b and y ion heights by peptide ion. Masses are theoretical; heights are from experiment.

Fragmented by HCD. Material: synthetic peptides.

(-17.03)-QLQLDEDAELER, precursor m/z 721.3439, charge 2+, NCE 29
(175.119 14.0) [y1]
(225.123 17.0) [b2]
(304.162 10.0) [y2]
(353.182 100.0) [b3]
(417.246 15.0) [y3]
(466.266 9.0) [b4]
(546.288 12.0) [y4]
(581.293 9.0) [b5]
(617.325 18.0) [y5]
(732.352 26.0) [y6]
(861.395 32.0) [y7]
(896.400 3.0) [b8]
(976.422 73.0) [y8]
(1089.506 26.0) [y9]

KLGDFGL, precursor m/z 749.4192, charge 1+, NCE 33
(132.102 4.0) [y1]
(189.123 10.0) [y2]
(242.186 14.0) [b2]
(299.208 26.0) [b3]
(336.192 38.0) [y3]
(414.235 100.0) [b4]
(451.219 4.0) [y4]
(508.240 14.0) [y5]
(561.303 49.0) [b5]
(618.325 24.0) [b6]
(621.324 19.0) [y6]

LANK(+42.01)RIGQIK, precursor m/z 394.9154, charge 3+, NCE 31
(147.113 21.0) [y1]
(185.128 6.0) [b2]
(260.197 10.0) [y2]
(299.171 2.0) [b3]
(357.735 1.0) [y6++]
(442.787 7.0) [y7++]
(445.277 6.0) [y4]
(462.275 1.0) [b8++]
(499.809 44.0) [y8++]
(535.327 100.0) [y9++]
(558.361 4.0) [y5]
(625.378 6.0) [b5]
(714.462 3.0) [y6]
(738.462 1.0) [b6]
(884.568 3.0) [y7]
(923.542 10.0) [b8]

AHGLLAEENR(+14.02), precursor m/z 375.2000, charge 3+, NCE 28
(189.135 54.0) [y1]
(209.103 35.0) [b2]
(266.125 63.0) [b3]
(303.178 62.0) [y2]
(379.209 85.0) [b4]
(432.220 100.0) [y3]
(492.293 72.0) [b5]
(561.263 84.0) [y4]
(563.330 25.0) [b6]
(632.300 32.0) [y5]
(692.373 4.0) [b7]

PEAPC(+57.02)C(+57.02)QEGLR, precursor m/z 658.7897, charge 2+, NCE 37
(175.119 10.0) [y1]
(227.103 82.0) [b2]
(298.140 31.0) [b3]
(345.224 18.0) [y3]
(461.697 5.0) [y7++]
(474.267 6.0) [y4]
(510.223 40.0) [y8++]
(545.742 4.0) [y9++]
(602.326 8.0) [y5]
(762.356 22.0) [y6]
(922.387 31.0) [y7]
(1019.440 100.0) [y8]
(1090.477 43.0) [y9]
(1219.519 15.0) [y10]

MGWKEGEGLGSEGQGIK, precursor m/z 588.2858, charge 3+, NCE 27
(147.113 8.1) [y1]
(189.069 8.1) [b2]
(317.218 4.8) [y3]
(359.690 6.5) [y7++]
(375.149 3.2) [b3]
(388.201 8.1) [y8++]
(409.679 1.6) [b7++]
(438.189 8.1) [b8++]
(444.743 4.8) [y9++]
(473.254 3.2) [y10++]
(494.731 6.5) [b9++]
(502.298 24.2) [y5]
(523.242 3.2) [b10++]
(566.286 1.6) [y12++]
(566.758 1.6) [b11++]
(631.341 21.0) [y6]
(689.308 3.2) [b6]
(694.854 11.3) [y14++]
(718.373 25.8) [y7]
(775.394 100.0) [y8]
(787.894 16.1) [y15++]
(816.405 51.6) [y16++]
(818.350 8.1) [b7]
(875.372 40.3) [b8]
(888.479 3.2) [y9]
(945.500 4.8) [y10]
(988.456 9.7) [b9]
(1045.477 3.2) [b10]
(1131.564 1.6) [y12]
(1260.607 1.6) [y13]

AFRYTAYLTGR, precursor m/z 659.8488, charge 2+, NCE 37
(175.119 64.0) [y1]
(219.113 38.0) [b2]
(232.140 15.0) [y2]
(333.188 20.0) [y3]
(375.214 37.0) [b3]
(437.216 2.0) [b7++]
(446.272 18.0) [y4]
(538.277 6.0) [b4]
(544.282 3.0) [b9++]
(550.796 15.0) [y9++]
(609.336 30.0) [y5]
(624.330 9.0) [y10++]
(639.325 8.0) [b5]
(680.373 48.0) [y6]
(710.362 40.0) [b6]
(781.420 79.0) [y7]
(873.425 68.0) [b7]
(944.484 100.0) [y8]
(986.509 28.0) [b8]
(1087.557 7.0) [b9]
(1144.579 8.0) [b10]

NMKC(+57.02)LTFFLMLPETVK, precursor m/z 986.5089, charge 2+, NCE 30
(147.113 6.3) [y1]
(246.091 17.5) [b2]
(246.181 7.9) [y2]
(347.229 14.3) [y3]
(534.216 31.7) [b4]
(573.324 100.0) [y5]
(578.288 6.3) [b9++]
(647.300 30.2) [b5]
(686.408 30.2) [y6]
(748.348 4.8) [b6]
(817.449 30.2) [y7]
(863.967 25.4) [y14++]
(895.416 19.0) [b7]
(930.533 25.4) [y8]
(1077.601 36.5) [y9]
(1155.569 7.9) [b9]
(1224.670 27.0) [y10]
(1286.609 7.9) [b10]
(1325.717 49.2) [y11]
(1399.693 15.9) [b11]
(1438.801 23.8) [y12]
(1598.832 33.3) [y13]

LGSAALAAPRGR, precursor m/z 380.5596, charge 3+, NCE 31
(171.113 12.0) [b2]
(175.119 3.0) [y1]
(232.140 2.0) [y2]
(243.151 2.0) [y4++]
(258.145 3.0) [b3]
(278.669 3.0) [y5++]
(314.188 9.0) [y6++]
(370.730 17.0) [y7++]
(400.219 3.0) [b5]
(406.248 34.0) [y8++]
(441.767 21.0) [y9++]
(485.283 49.0) [y10++]
(513.794 100.0) [y11++]
(556.331 6.0) [y5]
(627.369 14.0) [y6]
(740.453 5.0) [y7]
(811.490 3.0) [y8]

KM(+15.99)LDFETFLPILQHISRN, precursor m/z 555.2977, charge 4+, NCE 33
(289.162 1.0) [y2]
(313.672 4.0) [y5++]
(359.877 18.0) [y9+++]
(376.194 9.0) [y3]
(377.701 1.0) [y6++]
(389.222 2.0) [b3]
(390.683 1.0) [b6++]
(397.572 1.0) [y10+++]
(434.243 11.0) [y7++]
(441.207 3.0) [b7++]
(489.278 7.0) [y4]
(490.785 7.0) [y8++]
(504.249 6.0) [b4]
(539.312 100.0) [y9++]
(595.854 14.0) [y10++]
(626.337 11.0) [y5]
(651.317 7.0) [b5]
(669.388 3.0) [y11++]
(719.912 2.0) [y12++]
(754.395 8.0) [y6]
(780.360 6.0) [b6]
(867.480 9.0) [y7]
(881.407 6.0) [b7]
(980.564 2.0) [y8]
(1028.476 5.0) [b8]
(1077.616 3.0) [y9]

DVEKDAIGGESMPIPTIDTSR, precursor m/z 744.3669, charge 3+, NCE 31
(175.119 4.0) [y1]
(215.103 6.0) [b2]
(363.199 9.0) [y3]
(386.198 2.0) [b7++]
(395.209 28.0) [y7++]
(472.240 2.0) [b4]
(478.226 3.0) [y4]
(500.277 2.0) [y9++]
(551.257 2.0) [b11++]
(591.310 6.0) [y5]
(658.304 5.0) [b6]
(692.357 9.0) [y6]
(702.345 1.0) [y13++]
(771.388 13.0) [b7]
(789.410 100.0) [y7]
(885.431 2.0) [b9]
(902.494 6.0) [y8]
(999.547 70.0) [y9]
(1014.474 6.0) [b10]
(1101.506 11.0) [b11]
(1232.546 6.0) [b12]